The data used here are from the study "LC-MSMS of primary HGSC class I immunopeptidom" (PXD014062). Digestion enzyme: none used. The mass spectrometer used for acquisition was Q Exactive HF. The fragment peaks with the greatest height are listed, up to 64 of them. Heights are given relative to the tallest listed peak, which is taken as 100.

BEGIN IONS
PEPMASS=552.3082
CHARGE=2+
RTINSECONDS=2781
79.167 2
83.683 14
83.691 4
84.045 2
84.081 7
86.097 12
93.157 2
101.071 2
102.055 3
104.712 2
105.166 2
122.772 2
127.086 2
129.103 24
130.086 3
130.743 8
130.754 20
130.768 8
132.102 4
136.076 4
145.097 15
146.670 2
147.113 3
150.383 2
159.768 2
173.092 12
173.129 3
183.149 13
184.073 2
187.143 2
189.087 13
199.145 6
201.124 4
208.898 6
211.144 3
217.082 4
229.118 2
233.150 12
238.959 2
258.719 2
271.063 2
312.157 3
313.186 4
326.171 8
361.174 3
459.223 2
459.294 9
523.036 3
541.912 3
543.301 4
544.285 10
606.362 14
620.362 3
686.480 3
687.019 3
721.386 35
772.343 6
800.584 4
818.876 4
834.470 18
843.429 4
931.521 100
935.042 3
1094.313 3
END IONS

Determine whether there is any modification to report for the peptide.
Nope.

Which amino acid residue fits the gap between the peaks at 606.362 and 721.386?
Observed 115.024, residue mass 115.027, matched to aspartate (D).

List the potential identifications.
ATPLDFPSKK
Confidence: 0.99

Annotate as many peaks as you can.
[(84.081, "Imm-K-17"), (86.097, "Imm-L/I"), (129.103, "y1-18"), (130.086, "y1-17"), (145.097, "a2"), (147.113, "y1"), (173.092, "b2"), (183.149, "int. PL-28"), (201.124, "int. LD-28"), (211.144, "int. PL"), (229.118, "int. LD"), (313.186, "int. PSK"), (326.171, "int. PLD"), (459.294, "y4"), (543.301, "p-18^2"), (606.362, "y5"), (721.386, "y6"), (834.470, "y7"), (931.521, "y8")]